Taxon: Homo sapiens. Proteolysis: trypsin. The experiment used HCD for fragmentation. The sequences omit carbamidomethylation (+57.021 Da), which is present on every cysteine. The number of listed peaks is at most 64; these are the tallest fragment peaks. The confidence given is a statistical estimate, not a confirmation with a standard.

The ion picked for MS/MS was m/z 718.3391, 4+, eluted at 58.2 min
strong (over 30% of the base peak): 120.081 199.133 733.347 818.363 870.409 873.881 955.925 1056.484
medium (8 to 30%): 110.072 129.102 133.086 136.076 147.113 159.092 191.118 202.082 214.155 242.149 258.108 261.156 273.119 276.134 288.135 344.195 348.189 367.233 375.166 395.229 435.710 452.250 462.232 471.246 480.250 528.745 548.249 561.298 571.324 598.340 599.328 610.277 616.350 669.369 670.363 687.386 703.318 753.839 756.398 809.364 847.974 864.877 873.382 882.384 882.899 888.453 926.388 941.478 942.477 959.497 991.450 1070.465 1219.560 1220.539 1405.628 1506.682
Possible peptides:
1. QLGLGFASNAFQETWYWHGDVNSNK as its M+1 isotope - 0.90
Modified residues: none
Chemical formula: C131H181N35O39
Species: Homo sapiens
Labelled peaks:
147.113: y1
261.156: y2
348.189: y3
462.232: y4
561.298: y5
733.347: y7
870.409: y8
435.710: y8^2
1056.484: y9
528.745: y9^2
1219.560: y10
610.277: y10^2
1405.628: y11
703.318: y11^2
1506.682: y12
753.839: y12^2
818.363: y13^2
882.384: y14^2
955.925: y15^2
991.450: y16^2
242.149: b2
616.350: b6
687.386: b7
888.453: b9
959.497: b10
129.102: y1-H2O
809.364: y13-H2O^2
873.382: y14-H2O^2
873.881: y14-NH3^2
1220.539: y21-H2O^2
395.229: b4-NH3
452.250: b5-NH3
598.340: b6-H2O
599.328: b6-NH3
669.369: b7-H2O
670.363: b7-NH3
756.398: b8-H2O
941.478: b10-H2O
942.477: b10-NH3
214.155: a2
202.082: SN internal
258.108: QE internal
273.119: ASN internal
276.134: FQ internal
288.135: TW internal
110.072: immonium H
120.081: immonium F
136.076: immonium Y
159.092: immonium W